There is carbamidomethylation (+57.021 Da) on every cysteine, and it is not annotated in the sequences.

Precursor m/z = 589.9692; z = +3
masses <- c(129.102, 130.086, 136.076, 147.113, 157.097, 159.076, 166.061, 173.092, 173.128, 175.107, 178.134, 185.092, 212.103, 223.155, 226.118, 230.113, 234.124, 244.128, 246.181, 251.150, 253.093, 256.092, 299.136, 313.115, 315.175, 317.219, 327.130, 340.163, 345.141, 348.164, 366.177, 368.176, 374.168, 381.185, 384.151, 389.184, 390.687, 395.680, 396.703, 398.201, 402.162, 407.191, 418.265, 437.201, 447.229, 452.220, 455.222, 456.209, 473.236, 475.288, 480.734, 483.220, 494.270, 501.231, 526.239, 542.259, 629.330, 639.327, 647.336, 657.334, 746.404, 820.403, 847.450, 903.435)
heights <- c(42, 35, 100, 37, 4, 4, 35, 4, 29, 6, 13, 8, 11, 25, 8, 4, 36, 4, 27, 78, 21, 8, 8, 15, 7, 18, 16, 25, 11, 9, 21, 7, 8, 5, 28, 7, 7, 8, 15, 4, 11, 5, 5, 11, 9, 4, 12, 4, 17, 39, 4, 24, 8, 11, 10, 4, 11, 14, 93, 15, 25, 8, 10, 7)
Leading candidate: LHDKYYTTVGN(deam)GTAVK 98%
Mods: deamidation on N11
Monoisotopic mass: 1766.8839 Da
Precursor error: +1.0 ppm
Matched intensity: 62%
Bonds covered: 13 of 15
Protein match: Glycine reductase complex selenoprotein GrdB2 (grdB-2, Q73KU8)
Taxon: Treponema denticola
Interpreted peaks:
m/z 147.11: y1 +K
m/z 246.18: y2 +V
m/z 317.22: y3 +A
m/z 418.27: y4 +T
m/z 475.29: y5 +G
m/z 647.34: y7 +GN(deam)
m/z 746.40: y8 +V
m/z 847.45: y9 +T
m/z 251.15: b2 +LH
m/z 366.18: b3 +D
m/z 494.27: b4 +K
m/z 657.33: b5 +Y
m/z 820.40: b6 +Y
m/z 129.10: y1-18
m/z 130.09: y1-17
m/z 629.33: y7-18
m/z 348.16: b3-18
m/z 639.33: b5-18
m/z 903.44: b7-18
m/z 452.22: b7-18^2
m/z 223.16: a2
m/z 157.10: internal-VG
m/z 159.08: internal-GT
m/z 173.09: internal-TA
m/z 212.10: internal-GTA-18
m/z 230.11: internal-GTA
m/z 244.13: internal-DK
m/z 253.09: internal-HD
m/z 345.14: internal-N(deam)GTA
m/z 407.19: internal-DKY
m/z 136.08: imm. Y

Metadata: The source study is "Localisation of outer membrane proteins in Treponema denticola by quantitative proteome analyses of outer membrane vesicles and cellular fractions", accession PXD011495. The analysed material came from Treponema denticola ATCC 35405. Sample conditions: strain: ATCC 35405. enzyme=trypsin. MS used: Q Exactive.